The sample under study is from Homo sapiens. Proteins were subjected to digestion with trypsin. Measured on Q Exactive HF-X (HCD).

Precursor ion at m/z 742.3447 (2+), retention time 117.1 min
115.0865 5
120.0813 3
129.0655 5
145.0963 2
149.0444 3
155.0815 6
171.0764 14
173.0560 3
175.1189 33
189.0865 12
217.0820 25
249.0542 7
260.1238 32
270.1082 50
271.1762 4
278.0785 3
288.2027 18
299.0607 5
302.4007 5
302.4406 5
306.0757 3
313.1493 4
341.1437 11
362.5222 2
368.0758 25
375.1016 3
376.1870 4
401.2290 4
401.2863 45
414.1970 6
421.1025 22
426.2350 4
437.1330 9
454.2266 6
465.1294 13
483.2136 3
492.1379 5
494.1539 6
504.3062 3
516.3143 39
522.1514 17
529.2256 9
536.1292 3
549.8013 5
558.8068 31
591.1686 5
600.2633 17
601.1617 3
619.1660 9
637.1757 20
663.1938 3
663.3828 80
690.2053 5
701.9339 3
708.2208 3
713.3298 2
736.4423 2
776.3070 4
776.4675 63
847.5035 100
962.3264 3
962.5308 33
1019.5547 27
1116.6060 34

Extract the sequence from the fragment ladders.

Given a precursor m/z of 742.3447 and a charge of 2+, the neutral mass equals 1482.675 Da.

Series: y; read from: C-terminus; start: water plus a proton (19.018):
y1 175.1189: +156.1011 = R
y2 288.2027: +113.0838 = L/I
y3 401.2863: +113.0836 = L/I
y4 516.3143: +115.0280 = D
y5 663.3828: +147.0685 = F
y6 776.4675: +113.0847 = L/I
y7 847.5035: +71.0360 = A
y8 962.5308: +115.0273 = D
y9 1019.5547: +57.0239 = G
y10 1116.6060: +97.0513 = P
MH+ - last y ion: 367.08 = an unresolved gap

b series, reading in from the N-terminus, initial value a proton (1.007):
b2 217.0820: +216.0747 = a mass that would fit D + T, or E + S
b3 368.0758: +150.9938 = C(+47.98)
b4 465.1294: +97.0536 = P
b5 522.1514: +57.0220 = G
b6 637.1757: +115.0243 = D
b7 708.2208: +71.0451 = A

Result: [216.0747]C(triox)PGDALFDLLR, incomplete where a mass is shown. Each L may be isoleucine.

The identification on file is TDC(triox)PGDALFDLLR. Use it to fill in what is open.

- TD: calculated 216.075, observed 216.0747
The peptide's calculated mass is 1482.666 Da.

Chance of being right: 90%
Fragment matches:
mz,ion
175.1189,y1
288.2027,y2
401.2863,y3
516.3143,y4
663.3828,y5
776.4675,y6
847.5035,y7
962.5308,y8
1019.5547,y9
1116.6060,y10
558.8068,y10(2+)
217.0820,b2
368.0758,b3
465.1294,b4
522.1514,b5
637.1757,b6
708.2208,b7
271.1762,y2-NH3
549.8013,y10-H2O(2+)
619.1660,b6-H2O
690.2053,b7-H2O
189.0865,a2
437.1330,a4
494.1539,a5
155.0815,internal PG
173.0560,internal GD
249.0542,internal C(triox)P
270.1082,internal PGD
306.0757,internal C(triox)PG
341.1437,internal PGDA
376.1870,internal LFD
421.1025,internal DC(triox)PG
454.2266,internal PGDAL
120.0813,imm F